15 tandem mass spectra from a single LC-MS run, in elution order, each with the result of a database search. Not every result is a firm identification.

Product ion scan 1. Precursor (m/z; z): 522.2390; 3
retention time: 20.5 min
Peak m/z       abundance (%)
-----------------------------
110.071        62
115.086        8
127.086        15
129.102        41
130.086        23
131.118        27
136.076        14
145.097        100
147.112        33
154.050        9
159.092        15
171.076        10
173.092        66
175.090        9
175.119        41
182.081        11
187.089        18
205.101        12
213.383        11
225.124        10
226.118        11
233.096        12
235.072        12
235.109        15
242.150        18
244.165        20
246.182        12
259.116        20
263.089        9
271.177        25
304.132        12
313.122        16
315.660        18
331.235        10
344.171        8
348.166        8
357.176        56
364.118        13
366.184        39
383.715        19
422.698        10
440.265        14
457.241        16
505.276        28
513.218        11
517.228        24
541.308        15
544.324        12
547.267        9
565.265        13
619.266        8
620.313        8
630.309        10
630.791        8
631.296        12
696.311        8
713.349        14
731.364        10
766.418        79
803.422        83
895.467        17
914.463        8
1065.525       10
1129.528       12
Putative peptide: TAMMSM(ox)EPQTGHVK selected as M+1 (firm, 98%)
PTMs: oxidation on M6
Observed mass: 1563.695 Da (M+1 peak)
Peaks accounted for:
  147.112 y(1) +K
  246.182 y(2) +V
  440.265 y(4) +GH
  541.308 y(5) +T
  766.418 y(7) +PQ
  383.715 y(7)^2
  895.467 y(8) +E
  1129.528 y(10) +SM(ox)
  565.265 y(10)^2
  630.791 y(11)^2 +M
  696.311 y(12)^2 +M
  173.092 b(2) +TA
  304.132 b(3) +M
  129.102 y(1)-H2O
  130.086 y(1)-NH3
  1065.525 y(10)-CH4SO
  145.097 a(2)
  364.118 internal SM(ox)E
  620.313 internal PQTGHV
  110.071 immonium H
  631.296 y(11)^2 isotope

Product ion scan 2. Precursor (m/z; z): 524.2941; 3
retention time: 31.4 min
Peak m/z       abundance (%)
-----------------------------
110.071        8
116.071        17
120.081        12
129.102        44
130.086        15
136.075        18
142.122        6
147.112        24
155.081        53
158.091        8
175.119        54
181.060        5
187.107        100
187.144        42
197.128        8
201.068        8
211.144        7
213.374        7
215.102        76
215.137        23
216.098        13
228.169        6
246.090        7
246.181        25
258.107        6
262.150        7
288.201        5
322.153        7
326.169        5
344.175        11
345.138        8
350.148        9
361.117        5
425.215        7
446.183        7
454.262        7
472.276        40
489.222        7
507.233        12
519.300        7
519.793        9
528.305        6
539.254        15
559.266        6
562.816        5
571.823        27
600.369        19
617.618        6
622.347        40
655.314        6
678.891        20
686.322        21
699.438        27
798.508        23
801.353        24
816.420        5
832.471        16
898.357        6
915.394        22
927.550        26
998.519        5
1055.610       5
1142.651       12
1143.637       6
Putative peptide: AE(me)ITSQEVVKPEVK (good, 90%)
PTMs: methylation on E2
Precursor mass error: -0.6 ppm
Observed mass: 1569.860 Da
Peaks accounted for:
  147.112 y(1) +K
  246.181 y(2) +V
  472.276 y(4) +PE
  600.369 y(5) +K
  699.438 y(6) +V
  798.508 y(7) +V
  927.550 y(8) +E
  1055.610 y(9) +Q
  528.305 y(9)^2
  571.823 y(10)^2 +S
  622.347 y(11)^2 +T
  678.891 y(12)^2 +I
  215.102 b(2) +AE(me)
  129.102 y(1)-H2O
  130.086 y(1)-NH3
  228.169 y(2)-H2O
  454.262 y(4)-H2O
  519.300 y(9)-H2O^2
  519.793 y(9)-NH3^2
  562.816 y(10)-H2O^2
  187.107 a(2)
  187.144 internal IT-CO
  197.128 internal IT-H2O
  215.137 internal IT
  216.098 internal SQ
  258.107 internal QE
  326.169 internal PEV
  345.138 internal SQE

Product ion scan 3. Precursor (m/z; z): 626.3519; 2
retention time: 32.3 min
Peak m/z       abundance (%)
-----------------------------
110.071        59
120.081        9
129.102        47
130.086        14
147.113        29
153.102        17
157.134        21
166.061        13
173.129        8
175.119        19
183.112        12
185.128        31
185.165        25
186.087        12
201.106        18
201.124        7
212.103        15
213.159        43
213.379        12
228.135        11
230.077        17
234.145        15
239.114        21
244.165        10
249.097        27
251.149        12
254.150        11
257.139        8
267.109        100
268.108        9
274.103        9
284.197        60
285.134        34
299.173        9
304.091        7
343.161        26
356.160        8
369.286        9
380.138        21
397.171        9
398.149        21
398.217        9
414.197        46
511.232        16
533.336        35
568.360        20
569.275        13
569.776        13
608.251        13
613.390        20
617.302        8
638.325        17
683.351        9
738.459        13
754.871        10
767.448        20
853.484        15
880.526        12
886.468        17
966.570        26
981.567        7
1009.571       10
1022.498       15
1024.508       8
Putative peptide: FHLDGIPPAKR selected as M+1 (fair, 70%)
Observed mass: 1250.689 Da (M+1 peak)
Peaks accounted for:
  175.119 y(1) +R
  568.360 y(5)
  738.459 y(7) +GI
  853.484 y(8) +D
  966.570 y(9) +L
  285.134 b(2) +FH
  398.217 b(3) +L
  683.351 b(6) +DGI
  257.139 a(2)
  110.071 immonium H
  120.081 immonium F

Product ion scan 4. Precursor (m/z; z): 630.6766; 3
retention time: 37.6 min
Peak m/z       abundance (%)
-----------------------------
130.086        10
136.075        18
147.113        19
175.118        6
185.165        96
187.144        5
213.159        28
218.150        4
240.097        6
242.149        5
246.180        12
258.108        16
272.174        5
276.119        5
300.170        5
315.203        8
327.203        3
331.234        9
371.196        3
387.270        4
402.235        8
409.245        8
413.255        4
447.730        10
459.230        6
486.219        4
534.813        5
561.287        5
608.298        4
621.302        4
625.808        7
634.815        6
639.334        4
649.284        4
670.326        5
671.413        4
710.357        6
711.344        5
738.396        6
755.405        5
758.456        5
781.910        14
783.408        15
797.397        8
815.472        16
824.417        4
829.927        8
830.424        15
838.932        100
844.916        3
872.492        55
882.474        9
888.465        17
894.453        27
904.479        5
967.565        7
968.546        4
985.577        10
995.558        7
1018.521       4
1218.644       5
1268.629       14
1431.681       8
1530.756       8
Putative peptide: LVNSTRPNLPSATEYVK selected as M+1 (firm, 99%)
PTMs: none
Observed mass: 1889.008 Da (M+1 peak)
Peaks accounted for:
  147.113 y(1) +K
  246.180 y(2) +V
  409.245 y(3) +Y
  639.334 y(5) +TE
  797.397 y(7) +SA
  894.453 y(8) +P
  447.730 y(8)^2
  561.287 y(10)^2 +NL
  1218.644 y(11) +P
  738.396 y(13)^2 +TR
  781.910 y(14)^2 +S
  838.932 y(15)^2 +N
  888.465 y(16)^2 +V
  213.159 b(2) +LV
  327.203 b(3) +N
  882.474 b(8)
  995.558 b(9) +L
  130.086 y(1)-NH3
  829.927 y(15)-H2O^2
  830.424 y(15)-NH3^2
  185.165 a(2)
  967.565 a(9)
  459.230 internal NSTR
  486.219 internal PSATE
  649.284 internal PSATEY
  136.075 immonium Y

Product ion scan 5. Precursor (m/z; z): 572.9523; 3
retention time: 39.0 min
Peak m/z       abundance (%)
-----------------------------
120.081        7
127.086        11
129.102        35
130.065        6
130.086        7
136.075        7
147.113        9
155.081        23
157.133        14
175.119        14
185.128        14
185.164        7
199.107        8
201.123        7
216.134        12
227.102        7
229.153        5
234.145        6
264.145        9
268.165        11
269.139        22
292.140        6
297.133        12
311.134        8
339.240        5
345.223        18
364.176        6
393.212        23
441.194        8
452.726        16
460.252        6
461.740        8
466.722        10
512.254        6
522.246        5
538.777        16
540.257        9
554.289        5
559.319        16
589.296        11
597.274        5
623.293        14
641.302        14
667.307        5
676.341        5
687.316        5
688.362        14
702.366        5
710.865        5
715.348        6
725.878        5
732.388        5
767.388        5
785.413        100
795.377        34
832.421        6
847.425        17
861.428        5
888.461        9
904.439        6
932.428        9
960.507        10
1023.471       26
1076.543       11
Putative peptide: QWGS(-h2o)VTPGHPEVDVAR (fair, 65%)
Observed mass: 1715.835 Da
Peaks accounted for:
  175.119 y(1) +R
  345.223 y(3) +VA
  460.252 y(4) +D
  559.319 y(5) +V
  688.362 y(6) +E
  785.413 y(7) +P
  393.212 y(7)^2
  461.740 y(8)^2 +H
  1076.543 y(10) +PG
  538.777 y(10)^2
  589.296 y(11)^2 +T
  540.257 b(5)
  641.302 b(6) +T
  795.377 b(8) +PG
  932.428 b(9) +H
  466.722 b(9)^2
  297.133 b(2)-H2O
  522.246 b(5)-H2O
  623.293 b(6)-H2O
  904.439 a(9)
  127.086 internal PG-CO
  155.081 internal PG
  199.107 internal TP
  201.123 internal VT
  227.102 internal PE
  292.140 internal PGH

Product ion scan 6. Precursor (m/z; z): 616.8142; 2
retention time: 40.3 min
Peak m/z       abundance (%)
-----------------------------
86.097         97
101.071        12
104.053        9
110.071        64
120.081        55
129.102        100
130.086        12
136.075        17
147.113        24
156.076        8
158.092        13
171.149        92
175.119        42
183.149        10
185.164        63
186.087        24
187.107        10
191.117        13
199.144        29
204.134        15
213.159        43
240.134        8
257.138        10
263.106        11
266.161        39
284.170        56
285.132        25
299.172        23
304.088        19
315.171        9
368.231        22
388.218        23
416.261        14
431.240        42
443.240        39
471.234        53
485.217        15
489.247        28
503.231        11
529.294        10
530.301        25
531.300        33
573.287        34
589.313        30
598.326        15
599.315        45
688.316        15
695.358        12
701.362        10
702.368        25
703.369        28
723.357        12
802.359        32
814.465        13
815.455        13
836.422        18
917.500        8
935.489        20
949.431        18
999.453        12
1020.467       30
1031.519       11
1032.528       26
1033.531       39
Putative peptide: VIAFNN(deam)GFHGR (firm, 98%)
PTMs: deamidation on N6
Precursor mass error: +3.3 ppm
Observed mass: 1231.614 Da
Peaks accounted for:
  175.119 y(1) +R
  573.287 y(5)
  688.316 y(6) +N(deam)
  802.359 y(7) +N
  949.431 y(8) +F
  1020.467 y(9) +A
  213.159 b(2) +VI
  158.092 y(1)-NH3
  185.164 a(2)
  86.097 immonium L/I
  110.071 immonium H
  120.081 immonium F

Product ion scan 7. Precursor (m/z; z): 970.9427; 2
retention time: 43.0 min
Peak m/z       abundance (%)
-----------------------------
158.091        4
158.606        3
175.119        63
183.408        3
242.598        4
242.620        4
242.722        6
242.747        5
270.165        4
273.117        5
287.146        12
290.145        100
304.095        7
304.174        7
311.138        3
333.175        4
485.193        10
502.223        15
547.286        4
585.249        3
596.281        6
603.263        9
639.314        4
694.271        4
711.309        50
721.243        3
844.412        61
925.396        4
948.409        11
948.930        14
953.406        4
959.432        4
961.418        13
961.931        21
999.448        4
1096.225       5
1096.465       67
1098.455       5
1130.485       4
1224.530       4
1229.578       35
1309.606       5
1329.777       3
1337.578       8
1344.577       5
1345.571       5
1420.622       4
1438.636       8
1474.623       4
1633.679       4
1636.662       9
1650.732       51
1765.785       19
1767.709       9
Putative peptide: FRYEDVNGDGAITPDDR selected as M+1 (firm, 99%)
PTMs: none
Observed mass: 1939.871 Da (M+1 peak)
Peaks accounted for:
  175.119 y(1) +R
  290.145 y(2) +D
  502.223 y(4) +PD
  603.263 y(5) +T
  844.412 y(8) +GAI
  959.432 y(9) +D
  1229.578 y(12) +VNG
  1344.577 y(13) +D
  304.174 b(2) +FR
  596.281 b(4) +YE
  711.309 b(5) +D
  1096.465 b(9)
  1224.530 b(11) +GA
  1438.636 b(13) +IT
  1650.732 b(15) +PD
  1765.785 b(16) +D
  158.091 y(1)-NH3
  273.117 y(2)-NH3
  485.193 y(4)-NH3
  999.448 y(10)-NH3
  287.146 b(2)-NH3
  694.271 b(5)-NH3
  1420.622 b(13)-H2O
  961.931 parent-NH3^2
  1345.571 y(13) isotope

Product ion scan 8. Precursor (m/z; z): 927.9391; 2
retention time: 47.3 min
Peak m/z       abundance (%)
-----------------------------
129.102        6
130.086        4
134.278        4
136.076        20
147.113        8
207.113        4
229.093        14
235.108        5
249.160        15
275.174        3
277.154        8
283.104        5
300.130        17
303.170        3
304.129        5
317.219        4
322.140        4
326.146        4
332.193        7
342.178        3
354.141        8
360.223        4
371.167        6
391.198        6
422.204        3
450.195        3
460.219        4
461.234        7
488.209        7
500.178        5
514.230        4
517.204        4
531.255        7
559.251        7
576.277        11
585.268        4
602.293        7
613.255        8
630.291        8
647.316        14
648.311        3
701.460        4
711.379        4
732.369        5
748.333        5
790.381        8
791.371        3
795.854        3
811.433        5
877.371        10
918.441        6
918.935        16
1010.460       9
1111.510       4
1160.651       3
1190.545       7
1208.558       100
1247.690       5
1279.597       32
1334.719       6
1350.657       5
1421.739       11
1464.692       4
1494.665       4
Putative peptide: YLNNAAPTGYE(me)WEGQK (good, 85%)
PTMs: methylation on E11
Precursor mass error: +2.8 ppm
Observed mass: 1853.864 Da
Peaks accounted for:
  147.113 y(1) +K
  275.174 y(2) +Q
  332.193 y(3) +G
  461.234 y(4) +E
  790.381 y(6) +E(me)W
  1010.460 y(8) +GY
  1111.510 y(9) +T
  1279.597 y(11) +AP
  1464.692 y(13) +NA
  277.154 b(2) +YL
  391.198 b(3) +N
  576.277 b(5) +NA
  647.316 b(6) +A
  1208.558 b(11)
  129.102 y(1)-H2O
  130.086 y(1)-NH3
  488.209 b(4)-NH3
  559.251 b(5)-NH3
  630.291 b(6)-NH3
  1190.545 b(11)-H2O
  249.160 a(2)
  918.935 parent-H2O^2
  229.093 internal NN
  300.130 internal NNA
  304.129 internal TGY-H2O
  322.140 internal TGY
  342.178 internal LNN
  371.167 internal NNAA
  748.333 internal PTGYE(me)W
  136.076 immonium Y

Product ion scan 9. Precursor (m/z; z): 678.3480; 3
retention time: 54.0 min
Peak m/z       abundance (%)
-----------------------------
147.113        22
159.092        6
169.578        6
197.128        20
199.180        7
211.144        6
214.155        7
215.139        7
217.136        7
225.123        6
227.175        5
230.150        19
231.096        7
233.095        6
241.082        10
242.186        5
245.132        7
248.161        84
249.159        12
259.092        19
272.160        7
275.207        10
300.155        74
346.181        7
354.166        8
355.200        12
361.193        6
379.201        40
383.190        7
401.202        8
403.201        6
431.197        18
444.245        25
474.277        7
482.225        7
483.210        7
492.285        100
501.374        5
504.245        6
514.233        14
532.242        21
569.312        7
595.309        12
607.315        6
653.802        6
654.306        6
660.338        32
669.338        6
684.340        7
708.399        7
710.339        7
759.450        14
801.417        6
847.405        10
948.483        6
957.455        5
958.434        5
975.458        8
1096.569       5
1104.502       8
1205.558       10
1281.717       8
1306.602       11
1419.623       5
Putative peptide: IYSDHAIDDEEMILIKK (tentative, 50%)
Observed mass: 2032.022 Da
Peaks accounted for:
  147.113 y(1) +K
  275.207 y(2) +K
  501.374 y(4) +LI
  346.181 b(3)-H2O
  249.159 a(2)

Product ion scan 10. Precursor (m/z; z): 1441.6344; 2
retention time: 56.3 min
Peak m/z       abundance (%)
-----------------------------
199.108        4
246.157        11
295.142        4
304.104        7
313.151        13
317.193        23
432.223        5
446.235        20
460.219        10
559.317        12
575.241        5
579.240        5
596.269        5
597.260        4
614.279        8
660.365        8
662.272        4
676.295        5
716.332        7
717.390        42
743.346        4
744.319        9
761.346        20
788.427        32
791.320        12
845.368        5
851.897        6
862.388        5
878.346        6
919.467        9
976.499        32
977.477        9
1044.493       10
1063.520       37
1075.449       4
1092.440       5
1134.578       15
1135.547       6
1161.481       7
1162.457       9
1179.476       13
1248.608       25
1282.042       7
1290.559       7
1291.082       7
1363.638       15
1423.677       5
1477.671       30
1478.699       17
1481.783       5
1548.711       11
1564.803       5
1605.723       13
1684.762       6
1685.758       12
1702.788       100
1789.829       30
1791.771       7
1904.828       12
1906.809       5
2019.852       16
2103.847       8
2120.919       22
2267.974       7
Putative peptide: VSDPTNFTDDSPGANDNASGMAGTLEAAR selected as M+1 (firm, 99%)
PTMs: none
Observed mass: 2881.254 Da (M+1 peak)
Peaks accounted for:
  246.157 y(2) +AR
  317.193 y(3) +A
  446.235 y(4) +E
  559.317 y(5) +L
  660.365 y(6) +T
  717.390 y(7) +G
  788.427 y(8) +A
  919.467 y(9) +M
  976.499 y(10) +G
  1063.520 y(11) +S
  1134.578 y(12) +A
  1248.608 y(13) +N
  1363.638 y(14) +D
  1477.671 y(15) +N
  1548.711 y(16) +A
  1605.723 y(17) +G
  1702.788 y(18) +P
  851.897 y(18)^2
  1789.829 y(19) +S
  1904.828 y(20) +D
  2019.852 y(21) +D
  2120.919 y(22) +T
  2267.974 y(23) +F
  1290.559 y(26)^2 +PTN
  614.279 b(6)
  761.346 b(7) +F
  862.388 b(8) +T
  1092.440 b(10) +DD
  1179.476 b(11) +S
  1684.762 y(18)-H2O
  1685.758 y(18)-NH3
  2103.847 y(22)-NH3
  1282.042 y(26)-NH3^2
  596.269 b(6)-H2O
  597.260 b(6)-NH3
  743.346 b(7)-H2O
  744.319 b(7)-NH3
  845.368 b(8)-NH3
  1161.481 b(11)-H2O
  1162.457 b(11)-NH3
  199.108 internal PT
  295.142 internal PTN-H2O
  313.151 internal PTN
  460.219 internal PTNF
  676.295 internal PTNFTD

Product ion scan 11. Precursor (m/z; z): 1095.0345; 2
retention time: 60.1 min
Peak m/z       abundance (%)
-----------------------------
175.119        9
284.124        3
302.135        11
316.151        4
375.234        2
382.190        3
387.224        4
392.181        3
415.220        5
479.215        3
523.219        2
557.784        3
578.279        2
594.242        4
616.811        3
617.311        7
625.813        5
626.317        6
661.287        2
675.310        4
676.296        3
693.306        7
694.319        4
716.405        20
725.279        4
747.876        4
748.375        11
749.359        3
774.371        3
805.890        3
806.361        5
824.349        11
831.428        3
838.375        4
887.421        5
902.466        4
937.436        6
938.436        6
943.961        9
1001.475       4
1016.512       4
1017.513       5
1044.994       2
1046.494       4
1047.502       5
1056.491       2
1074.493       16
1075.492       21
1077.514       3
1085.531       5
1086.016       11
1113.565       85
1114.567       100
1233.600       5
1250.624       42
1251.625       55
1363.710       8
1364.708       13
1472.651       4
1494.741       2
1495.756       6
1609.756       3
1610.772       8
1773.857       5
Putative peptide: VSDLYDMIHPN(deam)ADNNLTVR selected as M+1 (fair, 65%); alternatively VSDLYDMIHPNADNNLTVR selected as M+2 (speculative, 25%)
Observed mass: 2188.054 Da (M+1 peak)
Peaks accounted for for the leading candidate:
  175.119 y(1) +R
  375.234 y(3) +TV
  716.405 y(6) +NNL
  831.428 y(7) +D
  902.466 y(8) +A
  1017.513 y(9) +N(deam)
  1114.567 y(10) +P
  557.784 y(10)^2
  1251.625 y(11) +H
  626.317 y(11)^2
  1364.708 y(12) +I
  1495.756 y(13) +M
  748.375 y(13)^2
  1610.772 y(14) +D
  805.890 y(14)^2
  1773.857 y(15) +Y
  887.421 y(15)^2
  943.961 y(16)^2 +L
  1001.475 y(17)^2 +D
  1044.994 y(18)^2 +S
  302.135 b(3) +VSD
  415.220 b(4) +L
  578.279 b(5) +Y
  693.306 b(6) +D
  824.349 b(7) +M
  937.436 b(8) +I
  1074.493 b(9) +H
  1472.651 b(13)
  1233.600 y(11)-H2O
  617.311 y(11)-H2O^2
  284.124 b(3)-H2O
  675.310 b(6)-H2O
  1056.491 b(9)-H2O
  387.224 a(4)
  1085.531 parent-H2O^2
  1086.016 parent-NH3^2
  316.151 internal SDL
  392.181 internal DLY
  479.215 internal SDLY
  938.436 b(8) isotope
  1075.492 b(9) isotope

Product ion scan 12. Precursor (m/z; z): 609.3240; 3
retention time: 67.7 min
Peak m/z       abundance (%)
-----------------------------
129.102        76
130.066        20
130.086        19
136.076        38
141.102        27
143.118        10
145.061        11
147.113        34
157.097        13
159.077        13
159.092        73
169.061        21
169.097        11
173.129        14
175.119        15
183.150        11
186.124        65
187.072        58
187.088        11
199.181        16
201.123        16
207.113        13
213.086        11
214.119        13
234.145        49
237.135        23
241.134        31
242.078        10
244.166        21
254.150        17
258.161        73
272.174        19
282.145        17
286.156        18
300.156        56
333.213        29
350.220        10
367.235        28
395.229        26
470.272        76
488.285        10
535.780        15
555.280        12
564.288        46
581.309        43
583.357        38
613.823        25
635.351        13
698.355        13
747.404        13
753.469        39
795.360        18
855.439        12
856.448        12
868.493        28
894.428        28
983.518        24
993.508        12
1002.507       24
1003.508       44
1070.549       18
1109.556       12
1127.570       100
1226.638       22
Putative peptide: EGLLWVGSDDGLIHVSK selected as M+1 (firm, 99%)
PTMs: none
Observed mass: 1824.950 Da (M+1 peak)
Peaks accounted for:
  147.113 y(1) +K
  234.145 y(2) +S
  333.213 y(3) +V
  470.272 y(4) +H
  583.357 y(5) +I
  753.469 y(7) +GL
  868.493 y(8) +D
  983.518 y(9) +D
  1070.549 y(10) +S
  535.780 y(10)^2
  1127.570 y(11) +G
  564.288 y(11)^2
  1226.638 y(12) +V
  613.823 y(12)^2
  187.072 b(2) +EG
  300.156 b(3) +L
  129.102 y(1)-H2O
  130.086 y(1)-NH3
  1109.556 y(11)-H2O
  555.280 y(11)-H2O^2
  698.355 y(13)-NH3^2
  169.061 b(2)-H2O
  282.145 b(3)-H2O
  395.229 b(4)-H2O
  581.309 b(5)-H2O
  159.077 a(2)
  145.061 internal GS
  157.097 internal VG
  237.135 internal HV
  258.161 internal WV-CO
  286.156 internal WV
  350.220 internal IHV
  159.092 immonium W

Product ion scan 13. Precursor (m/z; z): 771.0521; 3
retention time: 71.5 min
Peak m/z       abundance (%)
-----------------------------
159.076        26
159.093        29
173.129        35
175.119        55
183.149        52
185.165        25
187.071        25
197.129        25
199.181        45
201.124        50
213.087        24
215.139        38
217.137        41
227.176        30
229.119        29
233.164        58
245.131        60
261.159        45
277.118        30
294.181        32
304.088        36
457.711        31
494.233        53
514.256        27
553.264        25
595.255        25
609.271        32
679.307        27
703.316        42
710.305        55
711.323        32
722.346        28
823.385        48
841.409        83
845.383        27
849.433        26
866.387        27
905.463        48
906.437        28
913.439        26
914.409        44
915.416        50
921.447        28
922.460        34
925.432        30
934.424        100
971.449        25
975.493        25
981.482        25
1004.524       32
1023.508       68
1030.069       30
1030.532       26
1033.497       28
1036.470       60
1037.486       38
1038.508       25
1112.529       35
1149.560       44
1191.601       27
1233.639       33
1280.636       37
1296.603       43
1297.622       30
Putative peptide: HIRDNYDIPFIFVTSNSDR selected as M+2 (fair, 80%)
Observed mass: 2310.134 Da (M+2 peak)
Peaks accounted for:
  175.119 y(1) +R
  679.307 y(6)
  925.432 y(8) +FV
  1038.508 y(9) +I
  914.409 b(7)
  457.711 b(7)^2
  514.256 b(8)^2 +I
  915.416 b(7) isotope

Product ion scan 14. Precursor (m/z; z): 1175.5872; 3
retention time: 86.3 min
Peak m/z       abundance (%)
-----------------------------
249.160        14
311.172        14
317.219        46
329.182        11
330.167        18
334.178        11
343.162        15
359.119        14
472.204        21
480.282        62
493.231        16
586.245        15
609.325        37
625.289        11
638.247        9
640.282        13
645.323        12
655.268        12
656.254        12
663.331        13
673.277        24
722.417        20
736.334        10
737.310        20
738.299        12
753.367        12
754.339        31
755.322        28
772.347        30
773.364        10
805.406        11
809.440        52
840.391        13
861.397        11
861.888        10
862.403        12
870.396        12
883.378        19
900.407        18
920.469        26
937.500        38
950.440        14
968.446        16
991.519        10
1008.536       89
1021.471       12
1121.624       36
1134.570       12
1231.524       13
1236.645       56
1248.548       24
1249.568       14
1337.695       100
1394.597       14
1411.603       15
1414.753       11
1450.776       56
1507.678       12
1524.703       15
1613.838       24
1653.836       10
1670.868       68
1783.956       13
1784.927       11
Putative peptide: NLDENSVGASNFYINTLGYLTDIAQSLEYIGK selected as M+2 (firm, 99%)
PTMs: none
Observed mass: 3523.740 Da (M+2 peak)
Peaks accounted for:
  317.219 y(3) +IGK
  480.282 y(4) +Y
  609.325 y(5) +E
  722.417 y(6) +L
  809.440 y(7) +S
  937.500 y(8) +Q
  1008.536 y(9) +A
  1121.624 y(10) +I
  1236.645 y(11) +D
  1337.695 y(12) +T
  1450.776 y(13) +L
  1613.838 y(14) +Y
  1670.868 y(15) +G
  1783.956 y(16) +L
  343.162 b(3) +NLD
  472.204 b(4) +E
  586.245 b(5) +N
  673.277 b(6) +S
  772.347 b(7) +V
  900.407 b(9) +GA
  1248.548 b(12) +SNF
  1411.603 b(13) +Y
  1524.703 b(14) +I
  920.469 y(8)-NH3
  991.519 y(9)-NH3
  1653.836 y(15)-NH3
  655.268 b(6)-H2O
  656.254 b(6)-NH3
  754.339 b(7)-H2O
  755.322 b(7)-NH3
  883.378 b(9)-NH3
  1231.524 b(12)-NH3
  1394.597 b(13)-NH3
  1507.678 b(14)-NH3
  311.172 internal INT-H2O
  329.182 internal INT
  330.167 internal LTD
  334.178 internal LGY
  359.119 internal DEN
  493.231 internal YLTD

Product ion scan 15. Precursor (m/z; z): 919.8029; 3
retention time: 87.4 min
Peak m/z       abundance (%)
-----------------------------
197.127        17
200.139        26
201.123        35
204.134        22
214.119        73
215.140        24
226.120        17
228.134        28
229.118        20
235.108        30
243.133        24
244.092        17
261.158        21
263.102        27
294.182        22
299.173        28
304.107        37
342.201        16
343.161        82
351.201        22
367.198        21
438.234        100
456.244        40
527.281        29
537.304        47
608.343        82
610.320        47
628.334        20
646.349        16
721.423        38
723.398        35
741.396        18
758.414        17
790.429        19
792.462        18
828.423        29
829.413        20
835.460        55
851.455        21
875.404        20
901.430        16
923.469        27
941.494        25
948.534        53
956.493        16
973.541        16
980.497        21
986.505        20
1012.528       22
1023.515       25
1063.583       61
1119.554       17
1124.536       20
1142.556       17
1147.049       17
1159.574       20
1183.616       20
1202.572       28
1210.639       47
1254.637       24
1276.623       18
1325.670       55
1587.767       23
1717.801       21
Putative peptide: NVEIATIGAGLEDFDFDLNLAVSGFK selected as M+2 (firm, 99%)
PTMs: none
Protein match: Gliding motility-associated protein GldM (SAMN05192540_0620, A0A1H4JWF0)
Observed mass: 2756.387 Da (M+2 peak)
Peaks accounted for:
  294.182 y(2) +FK
  351.201 y(3) +G
  438.234 y(4) +S
  537.304 y(5) +V
  608.343 y(6) +A
  721.423 y(7) +L
  835.460 y(8) +N
  1063.583 y(10) +DL
  1210.639 y(11) +F
  1325.670 y(12) +D
  1587.767 y(14) +DF
  214.119 b(2) +NV
  343.161 b(3) +E
  456.244 b(4) +I
  527.281 b(5) +A
  628.334 b(6) +T
  610.320 b(6)-H2O
  723.398 b(7)-H2O
  851.455 b(9)-H2O
  197.127 internal TI-H2O
  200.139 internal LN-CO
  201.123 internal VE-CO
  215.140 internal TI
  228.134 internal LN
  229.118 internal VE
  235.108 internal DF-CO
  243.133 internal EI
  263.102 internal DF
  299.173 internal NLA
  342.201 internal VEI

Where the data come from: Biological source: Maribacter sp. MAR_2009_72. Recorded for this sample: strain: MAR_2009_72 (DSM 29384); material: cells; medium: HaHa_100V with 0.3 g/L casamino acids; treatment: galactose; dose: 2 g/L; time: harvest at OD600 0.25. Digestion of the proteins employed trypsin. For these measurements the instrument was Q Exactive HF and fragmentation was done by HCD.